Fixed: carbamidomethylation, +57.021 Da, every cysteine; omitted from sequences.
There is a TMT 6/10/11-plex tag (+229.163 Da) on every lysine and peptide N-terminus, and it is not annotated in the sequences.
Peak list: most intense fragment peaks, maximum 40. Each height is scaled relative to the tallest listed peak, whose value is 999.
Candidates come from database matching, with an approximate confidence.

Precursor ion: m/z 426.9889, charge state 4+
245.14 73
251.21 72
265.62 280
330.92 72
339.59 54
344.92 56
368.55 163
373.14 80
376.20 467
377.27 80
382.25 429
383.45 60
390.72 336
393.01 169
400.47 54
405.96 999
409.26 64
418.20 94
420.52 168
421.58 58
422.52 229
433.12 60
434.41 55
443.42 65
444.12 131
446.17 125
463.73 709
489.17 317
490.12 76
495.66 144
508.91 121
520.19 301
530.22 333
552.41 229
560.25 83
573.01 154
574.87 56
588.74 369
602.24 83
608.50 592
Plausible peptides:
* TDGHNHVIINLSR 90%
Calculated monoisotopic mass: 1703.9270 Da; Precursor mass error: -0.3 ppm; Share of listed intensity explained: 16%; Cleavages seen: 3 of 12; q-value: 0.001; Protein match: Exostosin-like 3 (Extl3, Q9WVL6); Residues: 268-280; Organism: Mus musculus; Precursor neutral mass: 1703.926 Da; Order not shown by the fragments: T1-V7, N10-R13
Peaks accounted for:
| m/z | ion |
|---|---|
| 418.20 | a2 |
| 422.52 | prec-H2O(4+) |
| 446.17 | b2 or b6(2+) |
| 489.17 | y4 |
| 490.12 | y4 isotope |
| 495.66 | b7(2+) |
| 552.41 | b8(2+) |
| 602.24 | y5 |

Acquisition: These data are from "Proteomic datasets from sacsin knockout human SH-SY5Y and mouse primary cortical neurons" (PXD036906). In terms of species, the sample is from Mus musculus. For digestion, trypsin was used. Acquired with CID fragmentation. Fragment m/z values are accurate only to about 0.5.